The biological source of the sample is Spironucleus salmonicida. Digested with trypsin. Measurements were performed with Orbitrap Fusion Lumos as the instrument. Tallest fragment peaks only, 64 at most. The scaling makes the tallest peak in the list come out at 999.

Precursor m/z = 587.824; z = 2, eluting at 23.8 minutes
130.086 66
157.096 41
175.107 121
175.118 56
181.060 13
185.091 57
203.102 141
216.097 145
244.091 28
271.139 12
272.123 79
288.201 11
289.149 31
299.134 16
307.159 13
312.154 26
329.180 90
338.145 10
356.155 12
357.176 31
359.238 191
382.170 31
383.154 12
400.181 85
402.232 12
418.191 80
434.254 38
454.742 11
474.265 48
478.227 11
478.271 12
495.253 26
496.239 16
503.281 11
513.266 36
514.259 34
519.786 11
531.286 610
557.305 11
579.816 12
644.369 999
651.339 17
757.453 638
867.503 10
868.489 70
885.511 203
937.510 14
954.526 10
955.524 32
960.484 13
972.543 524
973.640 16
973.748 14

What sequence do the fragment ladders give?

From precursor m/z 587.824 and charge 2+, the neutral mass comes to 1173.633 Da.

Reading from the C-terminal end, the y series starts at water plus a proton (19.018):
y1 175.118: +156.100 = R
y2 288.201: +113.083 = L/I
y3 359.238: +71.037 = A
y4 474.265: +115.027 = D
y? 757.453: +283.188 = a gap of unknown composition
y? 885.511: +128.058 = Q
y? 972.543: +87.032 = S
How far from the last y ion to MH+? 202.10 = maybe T + T

b series (read from the N-terminus; start 1.007, a proton):
b2 203.102: +202.095 = perhaps A + M, or C + V, or T + T (order unknown)
b4 418.191: +215.089 = perhaps N + T, or Q + S (order unknown)

What the steps support is [202.095 Da]SQ[283.188 Da]DALR; they leave the rest open. Mass does not tell L from I, so L stands for either.

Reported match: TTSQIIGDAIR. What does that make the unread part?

The gap of 202.095 is TT, calculated 202.095.
The gap of 283.188 is IIG, calculated 283.190.
The peptide's calculated mass is 1173.635 Da.

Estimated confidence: very high, 99%
Ion assignments:
a2: 175.107
y1: 175.118
b2-H2O: 185.091
b2: 203.102
int(SQ): 216.097
int(GDA): 244.091
b3-H2O: 272.123
y2: 288.201
int(SQI): 329.180
int(IGDA): 357.176
y3: 359.238
b4-H2O: 400.181
b4: 418.191
y8-H2O++: 434.254
y4: 474.265
b5-H2O: 513.266
y7: 757.453
y8-H2O: 867.503
y8-NH3: 868.489
y8: 885.511
y9-H2O: 954.526
y9-NH3: 955.524
y9: 972.543